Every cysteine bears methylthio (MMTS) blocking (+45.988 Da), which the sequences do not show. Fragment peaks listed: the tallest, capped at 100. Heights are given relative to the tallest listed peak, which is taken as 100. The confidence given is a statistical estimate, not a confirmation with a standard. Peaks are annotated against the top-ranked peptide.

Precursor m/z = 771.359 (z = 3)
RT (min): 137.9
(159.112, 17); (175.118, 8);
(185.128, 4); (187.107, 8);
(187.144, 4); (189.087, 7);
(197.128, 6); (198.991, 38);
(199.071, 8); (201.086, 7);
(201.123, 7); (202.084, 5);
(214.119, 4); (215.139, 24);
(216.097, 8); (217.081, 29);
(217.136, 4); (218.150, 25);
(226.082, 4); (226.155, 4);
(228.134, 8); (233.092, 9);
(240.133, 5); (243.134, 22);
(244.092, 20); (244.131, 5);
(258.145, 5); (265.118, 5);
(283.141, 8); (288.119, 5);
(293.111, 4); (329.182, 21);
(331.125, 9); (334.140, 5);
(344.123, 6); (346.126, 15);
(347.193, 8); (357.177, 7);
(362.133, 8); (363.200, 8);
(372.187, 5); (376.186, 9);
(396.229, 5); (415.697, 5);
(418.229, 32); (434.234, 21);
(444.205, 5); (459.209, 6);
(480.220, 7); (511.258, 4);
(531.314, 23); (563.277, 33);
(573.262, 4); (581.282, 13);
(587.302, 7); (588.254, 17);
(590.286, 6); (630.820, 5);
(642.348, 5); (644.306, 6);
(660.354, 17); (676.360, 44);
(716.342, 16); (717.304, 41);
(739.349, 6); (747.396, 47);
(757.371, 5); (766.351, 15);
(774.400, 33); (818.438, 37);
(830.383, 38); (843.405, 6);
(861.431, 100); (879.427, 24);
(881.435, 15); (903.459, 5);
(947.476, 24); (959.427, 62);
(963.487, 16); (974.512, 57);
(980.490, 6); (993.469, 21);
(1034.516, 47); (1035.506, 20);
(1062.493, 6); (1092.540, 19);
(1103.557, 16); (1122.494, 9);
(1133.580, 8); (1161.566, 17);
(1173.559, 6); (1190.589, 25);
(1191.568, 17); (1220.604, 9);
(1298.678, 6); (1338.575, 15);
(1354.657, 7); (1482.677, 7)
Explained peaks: 218.150 (y2 +AK), 347.193 (y3 +E), 418.229 (y4 +A), 531.314 (y5 +L), 660.354 (y6 +E), 774.400 (y7 +N), 861.431 (y8 +S), 974.512 (y9 +I), 1103.557 (y10 +E), 1190.589 (y11 +S), 1482.677 (y13 +EY), 244.092 (b2 +NE), 372.187 (b3 +K), 717.304 (b6 +PCV), 830.383 (b7 +I), 415.697 (b7^2+), 959.427 (b8 +E), 480.220 (b8^2+), 1122.494 (b9 +Y), 1338.575 (b11 +SE), 201.123 (y2-NH3), 329.182 (y3-H2O), 642.348 (y6-H2O), 757.371 (y7-NH3), 1173.559 (y11-NH3), 226.082 (b2-H2O), 216.097 (a2), 185.128 (internal LA), 189.087 (internal SE-CO), 199.071 (internal SE-H2O), 201.086 (internal AE), 202.084 (internal SN), 215.139 (internal IE-CO), 217.081 (internal SE), 226.155 (internal KP), 240.133 (internal EK-H2O), 243.134 (internal IE), 258.145 (internal EK), 265.118 (internal EY-CO), 293.111 (internal EY), 331.125 (internal SNE), 346.126 (internal PCV), 357.177 (internal NEL), 444.205 (internal EISN), 459.209 (internal PCVI), 588.254 (internal PCVIE)
Top candidate: NEKPCVIEYSEISNELAEAK [0.90]
Molecular formula: C98H158N24O36S2
Species: Saccharomyces cerevisiae
Measured neutral mass: 2311.055 Da
Order not shown by the fragments: N1-E2, P4-V6, A19-K20

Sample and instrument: Sample species: Saccharomyces cerevisiae. Recorded for this sample: material: whole cell lysate, affinity pulldown eluate; medium: YPD; time: mid-exponential phase. Protease used: trypsin. Spectra from Q Exactive.